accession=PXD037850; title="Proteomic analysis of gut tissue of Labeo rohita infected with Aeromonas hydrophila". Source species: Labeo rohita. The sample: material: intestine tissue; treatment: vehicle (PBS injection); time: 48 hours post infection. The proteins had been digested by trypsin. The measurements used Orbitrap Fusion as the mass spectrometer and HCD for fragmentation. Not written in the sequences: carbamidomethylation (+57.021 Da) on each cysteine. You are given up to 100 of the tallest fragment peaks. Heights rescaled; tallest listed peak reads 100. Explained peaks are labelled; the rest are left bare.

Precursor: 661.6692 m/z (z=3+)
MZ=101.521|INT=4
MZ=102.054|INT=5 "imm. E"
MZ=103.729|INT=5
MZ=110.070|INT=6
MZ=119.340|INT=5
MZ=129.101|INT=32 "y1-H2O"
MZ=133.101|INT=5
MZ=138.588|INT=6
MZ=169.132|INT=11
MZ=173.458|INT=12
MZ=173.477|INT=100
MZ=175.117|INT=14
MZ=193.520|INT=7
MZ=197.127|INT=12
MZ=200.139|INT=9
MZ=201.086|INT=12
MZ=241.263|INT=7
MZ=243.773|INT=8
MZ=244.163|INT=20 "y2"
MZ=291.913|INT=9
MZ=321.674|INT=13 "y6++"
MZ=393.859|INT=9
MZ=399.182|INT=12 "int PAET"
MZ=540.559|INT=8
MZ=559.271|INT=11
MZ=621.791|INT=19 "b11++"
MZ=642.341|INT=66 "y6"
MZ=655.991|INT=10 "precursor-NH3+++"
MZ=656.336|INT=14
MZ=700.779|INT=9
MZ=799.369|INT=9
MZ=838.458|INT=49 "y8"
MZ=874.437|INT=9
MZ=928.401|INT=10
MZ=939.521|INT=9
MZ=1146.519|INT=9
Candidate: KEEEAKAEETPVPAETPK
ID confidence: 90%
Modified residues: none; Molecular formula: C85H139N21O33; Precursor mass error: +0.7 ppm; Explained intensity: 41%; Cleavages seen: 4 of 17; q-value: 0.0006; Protein match: MARCKS-related-like protein (ROHU_036865, A0A498LYF0); Location: 147-164; Organism: Labeo rohita; Measured neutral mass: 1981.986 Da